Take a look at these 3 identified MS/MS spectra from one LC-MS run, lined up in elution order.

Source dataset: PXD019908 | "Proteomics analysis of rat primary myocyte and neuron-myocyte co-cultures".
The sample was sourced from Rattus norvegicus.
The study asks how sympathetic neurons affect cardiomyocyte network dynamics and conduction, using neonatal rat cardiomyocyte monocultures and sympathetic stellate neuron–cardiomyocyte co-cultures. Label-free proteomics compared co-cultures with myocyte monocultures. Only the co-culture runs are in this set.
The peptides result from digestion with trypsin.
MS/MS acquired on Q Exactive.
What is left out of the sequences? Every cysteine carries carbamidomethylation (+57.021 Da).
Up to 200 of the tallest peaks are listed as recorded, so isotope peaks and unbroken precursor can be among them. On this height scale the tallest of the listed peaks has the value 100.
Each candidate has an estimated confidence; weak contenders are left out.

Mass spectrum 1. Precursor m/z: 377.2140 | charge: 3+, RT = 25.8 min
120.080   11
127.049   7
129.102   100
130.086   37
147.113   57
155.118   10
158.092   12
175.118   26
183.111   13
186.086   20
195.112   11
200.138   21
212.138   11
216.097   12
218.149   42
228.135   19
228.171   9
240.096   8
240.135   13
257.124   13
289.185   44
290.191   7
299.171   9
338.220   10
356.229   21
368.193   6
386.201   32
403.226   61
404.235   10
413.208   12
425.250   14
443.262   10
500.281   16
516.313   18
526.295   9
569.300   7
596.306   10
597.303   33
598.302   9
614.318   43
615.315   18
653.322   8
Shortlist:
1) KVQSGNINAAK, probability 0.99
Species: Rattus norvegicus
Assigned peaks: 129.102 is y1-H2O | 403.226 is y4 | 147.113 is y1 | 289.185 is y3 | 614.318 is b6 | 218.149 is y2 | 130.086 is y1-NH3 | 597.303 is b6-NH3 | 386.201 is y4-NH3 | 356.229 is b3 | 200.138 is y2-H2O | 186.086 is NA internal | 228.135 is VQ internal | 516.313 is y5 | 500.281 is b5 | 425.250 is b4-H2O | 257.124 is NAA internal | 158.092 is NA-CO internal | 216.097 is QS internal | 338.220 is b3-H2O | 596.306 is b6-H2O | 443.262 is b4 | 299.171 is INA internal | 598.302 is b6-NH3+i | 228.171 is b2 | 290.191 is y3+i

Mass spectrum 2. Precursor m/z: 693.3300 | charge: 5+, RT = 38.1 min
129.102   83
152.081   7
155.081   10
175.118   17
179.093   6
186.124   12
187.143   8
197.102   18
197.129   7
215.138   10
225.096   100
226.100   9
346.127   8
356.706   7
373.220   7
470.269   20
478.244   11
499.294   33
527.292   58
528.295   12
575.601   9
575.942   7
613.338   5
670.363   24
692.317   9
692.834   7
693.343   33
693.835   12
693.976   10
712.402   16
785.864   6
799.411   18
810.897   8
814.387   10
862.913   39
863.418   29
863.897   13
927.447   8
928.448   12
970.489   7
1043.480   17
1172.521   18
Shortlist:
1) HSPGVSKEDSEEQTVKPGPEEGTSEEGKGPPTR, probability 0.90
Assigned peaks: 225.096 is b2 | 527.292 is y5 | 862.913 is y17(2+) | 863.418 is y17(2+)+i | 470.269 is y4 | 197.102 is a2 | 175.118 is y1 | 712.402 is y7 | 186.124 is GK internal | 528.295 is y5+i | 478.244 is b5 | 155.081 is PG internal | 814.387 is y16(2+) | 226.100 is b2+i | 575.601 is y17(3+) | 373.220 is y3 | 970.489 is y9 | 356.706 is y7(2+) | 785.864 is y15(2+)
Apparently also in the isolation window: LTEDEEGNPQVR, 2+, precursor 693.83. Ions: 215.138 is b2 | 499.294 is y4 | 613.338 is y5 | 670.363 is y6 | 928.448 is y8

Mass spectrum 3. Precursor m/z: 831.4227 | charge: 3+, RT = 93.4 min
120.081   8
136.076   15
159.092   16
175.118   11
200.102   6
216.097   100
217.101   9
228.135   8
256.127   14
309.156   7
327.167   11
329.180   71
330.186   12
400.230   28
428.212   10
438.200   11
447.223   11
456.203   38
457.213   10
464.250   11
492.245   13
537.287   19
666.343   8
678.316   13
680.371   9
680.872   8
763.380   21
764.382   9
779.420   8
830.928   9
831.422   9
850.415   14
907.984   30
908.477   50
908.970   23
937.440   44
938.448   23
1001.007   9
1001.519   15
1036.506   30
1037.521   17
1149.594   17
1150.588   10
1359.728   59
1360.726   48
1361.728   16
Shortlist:
1) TNLYWPGTAEPLLVSSPEHPQR, probability 0.99
Species: Rattus norvegicus
Assigned peaks: 216.097 is b2 | 329.180 is b3 | 1359.728 is y12 | 1360.726 is y12+i | 937.440 is y8 | 456.203 is PGTAE internal | 907.984 is y17(2+) | 1036.506 is y9 | 400.230 is y3 | 938.448 is y8+i | 763.380 is y6 | 537.287 is y4 | 1149.594 is y10 | 1361.728 is y12+2i | 159.092 is W immonium | 136.076 is Y immonium | 850.415 is y7 | 256.127 is PGT internal | 492.245 is b4 | 678.316 is b5 | 330.186 is b3+i | 327.167 is PGTA internal | 464.250 is a4 | 175.118 is y1 | 1150.588 is y10+i | 1001.007 is y18(2+) | 764.382 is y6+i | 831.422 is prec(3+) | 217.101 is b2+i | 680.371 is y12(2+) | 228.135 is NL internal | 680.872 is y12(2+)+i